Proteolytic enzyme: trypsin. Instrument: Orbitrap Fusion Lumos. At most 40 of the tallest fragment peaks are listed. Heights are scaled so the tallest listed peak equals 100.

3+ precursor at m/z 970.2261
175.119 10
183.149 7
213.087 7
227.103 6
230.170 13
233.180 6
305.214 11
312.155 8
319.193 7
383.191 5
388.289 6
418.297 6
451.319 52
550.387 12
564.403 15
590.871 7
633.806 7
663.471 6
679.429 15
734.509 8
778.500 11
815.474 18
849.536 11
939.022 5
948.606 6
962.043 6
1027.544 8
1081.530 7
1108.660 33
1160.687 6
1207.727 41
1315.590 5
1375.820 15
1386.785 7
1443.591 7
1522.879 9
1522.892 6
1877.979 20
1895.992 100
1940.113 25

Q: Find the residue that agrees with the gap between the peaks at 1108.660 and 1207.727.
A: Observed difference: 99.067. Matching residue: valine (V). Residue mass: 99.068.

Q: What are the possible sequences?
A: (tmtpro)-NK(tmtpro)QEVPAFPEPDVAVEVK(tmtpro)
Confidence: 99%

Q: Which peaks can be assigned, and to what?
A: 451.319 [y(1) +K(tmtpro)] | 550.387 [y(2) +V] | 679.429 [y(3) +E] | 778.500 [y(4) +V] | 849.536 [y(5) +A] | 948.606 [y(6) +V] | 1160.687 [y(8) +PD] | 1386.785 [y(10) +PE] | 1108.660 [b(4)] | 1207.727 [b(5) +V] | 1375.820 [b(7) +PA] | 1522.892 [b(8) +F] | 312.155 [PDV internal] | 383.191 [PDVA internal] | 305.214 [intact tag]

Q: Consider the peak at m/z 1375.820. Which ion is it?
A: The peak at m/z 1375.820 belongs to b(7), i.e. the first 7 residues (NKQEVPA), charge 1+.

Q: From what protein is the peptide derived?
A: Activating signal cointegrator 1 (Trip4, Q9QXN3), residues 111 to 128.

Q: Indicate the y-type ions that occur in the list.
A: y1, y2, y3, y4, y5, y6, y8 and y10.